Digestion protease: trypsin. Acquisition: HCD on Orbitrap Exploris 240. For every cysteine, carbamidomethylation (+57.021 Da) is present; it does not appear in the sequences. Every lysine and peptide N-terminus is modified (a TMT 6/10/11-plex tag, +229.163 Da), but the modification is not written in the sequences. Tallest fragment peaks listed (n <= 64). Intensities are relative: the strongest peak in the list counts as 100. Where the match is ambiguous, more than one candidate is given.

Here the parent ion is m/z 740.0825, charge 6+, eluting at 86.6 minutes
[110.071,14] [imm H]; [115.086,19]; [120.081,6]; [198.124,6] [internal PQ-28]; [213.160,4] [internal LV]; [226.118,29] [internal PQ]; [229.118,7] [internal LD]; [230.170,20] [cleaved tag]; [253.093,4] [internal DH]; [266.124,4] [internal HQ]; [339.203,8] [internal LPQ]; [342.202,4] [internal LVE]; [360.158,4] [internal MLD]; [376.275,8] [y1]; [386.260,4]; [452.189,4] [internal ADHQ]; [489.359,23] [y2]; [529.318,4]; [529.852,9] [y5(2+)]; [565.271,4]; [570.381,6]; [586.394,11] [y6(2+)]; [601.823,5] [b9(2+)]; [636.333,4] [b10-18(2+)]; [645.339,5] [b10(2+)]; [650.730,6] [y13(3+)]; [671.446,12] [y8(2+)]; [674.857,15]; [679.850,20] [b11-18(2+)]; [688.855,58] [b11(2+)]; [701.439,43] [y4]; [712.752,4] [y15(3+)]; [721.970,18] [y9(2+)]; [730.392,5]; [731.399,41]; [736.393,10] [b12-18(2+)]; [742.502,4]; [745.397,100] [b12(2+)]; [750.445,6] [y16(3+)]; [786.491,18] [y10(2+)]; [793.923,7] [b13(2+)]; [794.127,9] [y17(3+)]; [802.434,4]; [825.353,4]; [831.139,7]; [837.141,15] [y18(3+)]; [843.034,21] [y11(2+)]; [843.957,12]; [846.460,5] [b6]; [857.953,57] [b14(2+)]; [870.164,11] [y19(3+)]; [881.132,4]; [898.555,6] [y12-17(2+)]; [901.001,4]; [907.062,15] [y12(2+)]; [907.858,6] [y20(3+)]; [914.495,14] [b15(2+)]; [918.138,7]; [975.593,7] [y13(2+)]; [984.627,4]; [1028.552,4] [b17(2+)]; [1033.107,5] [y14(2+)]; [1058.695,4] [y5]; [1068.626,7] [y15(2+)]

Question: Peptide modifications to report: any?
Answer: Nope.

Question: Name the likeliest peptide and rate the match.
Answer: GSIMLDREASSLPQLVEMIADHQIETGLLKPDLK - 99%

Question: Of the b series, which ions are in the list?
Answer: b6, b9, b10, b11, b12, b13, b14, b15 and b17.

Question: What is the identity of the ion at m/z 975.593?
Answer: The peak at m/z 975.593 is assigned to y13(2+), which represents the last 13 residues (HQIETGLLKPDLK), charge 2+.

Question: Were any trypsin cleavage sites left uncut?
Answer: Yes, 1: after R7.

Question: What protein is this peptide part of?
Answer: Electrogenic sodium bicarbonate cotransporter 1 (Slc4a4, O88343), residues 168 to 201.